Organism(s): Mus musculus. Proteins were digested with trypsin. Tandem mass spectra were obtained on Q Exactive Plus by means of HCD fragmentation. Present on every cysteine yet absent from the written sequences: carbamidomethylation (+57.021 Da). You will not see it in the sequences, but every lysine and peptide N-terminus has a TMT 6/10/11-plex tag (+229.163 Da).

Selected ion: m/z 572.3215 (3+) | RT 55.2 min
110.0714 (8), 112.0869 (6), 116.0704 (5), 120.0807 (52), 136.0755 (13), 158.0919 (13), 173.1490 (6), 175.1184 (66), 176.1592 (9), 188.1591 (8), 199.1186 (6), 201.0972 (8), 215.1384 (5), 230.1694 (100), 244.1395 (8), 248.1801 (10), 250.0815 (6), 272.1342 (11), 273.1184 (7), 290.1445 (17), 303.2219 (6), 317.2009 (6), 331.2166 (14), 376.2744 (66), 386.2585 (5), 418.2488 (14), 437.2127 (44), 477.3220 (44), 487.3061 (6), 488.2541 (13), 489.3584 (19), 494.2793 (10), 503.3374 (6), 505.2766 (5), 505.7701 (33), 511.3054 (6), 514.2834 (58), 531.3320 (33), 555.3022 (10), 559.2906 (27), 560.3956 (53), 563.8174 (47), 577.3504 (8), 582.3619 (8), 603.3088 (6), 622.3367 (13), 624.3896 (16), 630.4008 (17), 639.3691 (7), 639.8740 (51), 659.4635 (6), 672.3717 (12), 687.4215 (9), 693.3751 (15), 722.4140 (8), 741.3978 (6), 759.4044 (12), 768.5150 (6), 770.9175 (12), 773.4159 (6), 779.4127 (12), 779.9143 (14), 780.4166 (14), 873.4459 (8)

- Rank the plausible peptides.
    TYQAIKDFN[Deamidated]R (0.99)

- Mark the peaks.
  imm. R-NH3 (112.0869), imm. F (120.0807), imm. Y (136.0755), y1-NH3 (158.0919), y1 (175.1184), tag ion (230.1694), y2-H2O (272.1342), y2-NH3 (273.1184), y2 (290.1445), a1 (303.2219), b1 (331.2166), y3 (437.2127), b2 (494.2793), b6^2 (582.3619), b3 (622.3367), b7^2 (639.8740), b4 (693.3751), b9^2 (770.9175)

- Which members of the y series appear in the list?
  y1, y2 and y3.